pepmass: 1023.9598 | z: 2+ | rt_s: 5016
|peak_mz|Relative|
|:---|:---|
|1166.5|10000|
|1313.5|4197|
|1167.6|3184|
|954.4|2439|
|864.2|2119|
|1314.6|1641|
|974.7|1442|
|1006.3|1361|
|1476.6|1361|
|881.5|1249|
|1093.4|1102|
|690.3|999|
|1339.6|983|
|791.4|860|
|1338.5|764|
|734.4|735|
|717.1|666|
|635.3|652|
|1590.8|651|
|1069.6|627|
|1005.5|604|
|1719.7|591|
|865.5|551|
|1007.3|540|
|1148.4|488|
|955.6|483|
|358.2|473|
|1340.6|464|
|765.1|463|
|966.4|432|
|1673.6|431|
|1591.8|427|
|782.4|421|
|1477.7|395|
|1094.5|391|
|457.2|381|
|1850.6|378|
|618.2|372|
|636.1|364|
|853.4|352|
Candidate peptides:
* VPMENYFPDYTGGSDINK: 0.99
Modifications: none; Molecular formula: C91H131N21O31S; Calculated monoisotopic mass: 2045.9041 Da; Explained intensity: 84%; Bonds covered: 12 of 17; Protein's organism: Saccharomyces cerevisiae; Observed mass: 2045.905 Da
Ion assignments:
457.2,b4
690.3,y7
717.1,b6-NH3
734.4,b6
791.4,y8
853.4,a7
864.2,b7-NH3
881.5,b7
954.4,y9
955.6,y9 M+1
974.7,y17 2+
1069.6,y10
1093.4,b9
1094.5,b9 M+1
1148.4,y11-H2O
1166.5,y11
1167.6,y11 M+1
1313.5,y12
1314.6,y12 M+1
1339.6,b11-H2O
1476.6,y13
1477.7,y13 M+1
1590.8,y14
1591.8,y14 M+1
1673.6,b15
1719.7,y15
1850.6,y16

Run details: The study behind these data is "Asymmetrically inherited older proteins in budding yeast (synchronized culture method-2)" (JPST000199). The biological material was derived from Saccharomyces cerevisiae. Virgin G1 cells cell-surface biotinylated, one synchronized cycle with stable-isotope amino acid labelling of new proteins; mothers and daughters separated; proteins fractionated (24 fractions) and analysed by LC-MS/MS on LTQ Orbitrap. Recorded for this sample: run type: fraction series; material: daughter cells; time: one synchronized cell cycle from virgin G1 cells; fraction: 2. Proteolysis: trypsin. Which instrument? LTQ Orbitrap. The fragment scans are low resolution (about ±0.5 m/z).